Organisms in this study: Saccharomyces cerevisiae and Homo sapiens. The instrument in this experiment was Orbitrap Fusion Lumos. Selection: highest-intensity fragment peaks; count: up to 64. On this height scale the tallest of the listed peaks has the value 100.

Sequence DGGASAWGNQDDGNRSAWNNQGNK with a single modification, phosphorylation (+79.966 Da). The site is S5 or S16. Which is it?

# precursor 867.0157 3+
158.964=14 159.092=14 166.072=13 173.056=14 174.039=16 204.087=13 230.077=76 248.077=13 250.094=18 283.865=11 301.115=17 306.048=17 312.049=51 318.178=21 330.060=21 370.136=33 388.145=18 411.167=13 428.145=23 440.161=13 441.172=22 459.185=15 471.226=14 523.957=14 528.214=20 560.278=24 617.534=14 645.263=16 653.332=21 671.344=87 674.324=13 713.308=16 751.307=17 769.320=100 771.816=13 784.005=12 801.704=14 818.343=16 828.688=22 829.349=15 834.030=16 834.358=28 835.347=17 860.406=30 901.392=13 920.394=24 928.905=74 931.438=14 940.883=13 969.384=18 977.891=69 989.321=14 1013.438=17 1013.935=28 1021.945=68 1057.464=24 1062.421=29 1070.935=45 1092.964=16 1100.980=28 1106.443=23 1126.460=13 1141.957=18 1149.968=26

The modification lies on S16, hence DGGASAWGNQDDGNRS[Phospho]AWNNQGNK. A fit to y17 2+ at 977.891, y18 2+ at 1070.935 and y19 2+ at 1106.443 is obtained with S16 and not with S5.

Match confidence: 99%
Peak identities:
230.08: b3
928.91: y17-H3PO4 2+
977.89: y17 2+
1021.95: y18-H3PO4 2+
1070.94: y18 2+
370.14: b5-H2O
860.41: y7
1062.42: y18-NH3 2+
834.36: precursor-H3PO4 3+
1100.98: y20-H3PO4 2+
1149.97: y20 2+
560.28: y5
1057.46: y19-H3PO4 2+
1106.44: y19 2+
441.17: b6-H2O
318.18: y3
388.15: b5
969.38: y17-NH3 2+
301.12: b4
751.31: b15 2+
713.31: y12 2+
645.26: b7
459.19: b6
173.06: b2
159.09: imm. W
931.44: y8
674.32: y6